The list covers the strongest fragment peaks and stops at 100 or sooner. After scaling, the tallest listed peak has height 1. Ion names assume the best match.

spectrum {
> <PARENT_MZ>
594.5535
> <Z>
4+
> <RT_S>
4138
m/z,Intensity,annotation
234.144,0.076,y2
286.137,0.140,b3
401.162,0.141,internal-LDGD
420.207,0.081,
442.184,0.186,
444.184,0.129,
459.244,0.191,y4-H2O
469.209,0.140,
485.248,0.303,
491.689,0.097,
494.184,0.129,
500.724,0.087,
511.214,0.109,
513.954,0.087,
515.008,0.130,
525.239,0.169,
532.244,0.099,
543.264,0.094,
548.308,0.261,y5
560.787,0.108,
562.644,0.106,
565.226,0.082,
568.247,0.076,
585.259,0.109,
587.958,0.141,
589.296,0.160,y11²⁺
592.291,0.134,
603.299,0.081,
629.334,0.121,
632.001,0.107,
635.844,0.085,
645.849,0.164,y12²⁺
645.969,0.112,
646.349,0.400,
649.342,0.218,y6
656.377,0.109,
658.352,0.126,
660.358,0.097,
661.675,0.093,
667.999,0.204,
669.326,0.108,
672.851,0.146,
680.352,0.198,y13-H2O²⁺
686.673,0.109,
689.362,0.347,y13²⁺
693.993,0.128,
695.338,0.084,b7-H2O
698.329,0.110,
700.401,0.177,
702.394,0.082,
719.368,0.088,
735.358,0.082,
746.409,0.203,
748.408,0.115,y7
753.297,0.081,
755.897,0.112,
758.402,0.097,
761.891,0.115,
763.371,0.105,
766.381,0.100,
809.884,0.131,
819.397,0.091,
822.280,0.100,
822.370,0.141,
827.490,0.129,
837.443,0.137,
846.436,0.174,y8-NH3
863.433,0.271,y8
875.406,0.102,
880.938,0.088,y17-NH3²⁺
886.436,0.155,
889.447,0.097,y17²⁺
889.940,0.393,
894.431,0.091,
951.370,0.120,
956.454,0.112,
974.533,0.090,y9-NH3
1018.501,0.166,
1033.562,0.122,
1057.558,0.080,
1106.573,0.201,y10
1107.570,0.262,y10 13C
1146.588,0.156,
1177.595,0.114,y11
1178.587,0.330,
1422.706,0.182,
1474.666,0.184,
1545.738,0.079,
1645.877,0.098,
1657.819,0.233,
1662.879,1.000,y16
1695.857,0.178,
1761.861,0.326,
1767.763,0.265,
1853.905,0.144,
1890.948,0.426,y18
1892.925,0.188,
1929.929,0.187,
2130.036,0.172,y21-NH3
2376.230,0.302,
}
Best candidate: LDGAQLDGDLSLADKDVTAKDSK
Confidence in the match: 0.98
PTMs: none; Calculated monoisotopic mass: 2374.1864 Da; Precursor mass error: -0.6 ppm; Explained intensity: 31%; Bonds covered: 13 of 22; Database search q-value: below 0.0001; From protein: Protein AHNAK2 (AHNAK2, Q8IVF2); Neutral mass: 2374.185 Da; Order not fixed by the main ion series: L1-G3, A4-Q5, G8-L10, D14-K15, A19-D21, S22-K23

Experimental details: Sample origin: Homo sapiens. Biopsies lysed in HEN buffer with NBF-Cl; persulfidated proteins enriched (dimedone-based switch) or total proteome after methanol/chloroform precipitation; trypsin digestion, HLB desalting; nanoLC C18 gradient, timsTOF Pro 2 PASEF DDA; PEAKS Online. The sample: material: esophageal biopsy. Digestion of the proteins employed trypsin. What were the spectra measured on? timsTOF Pro 2.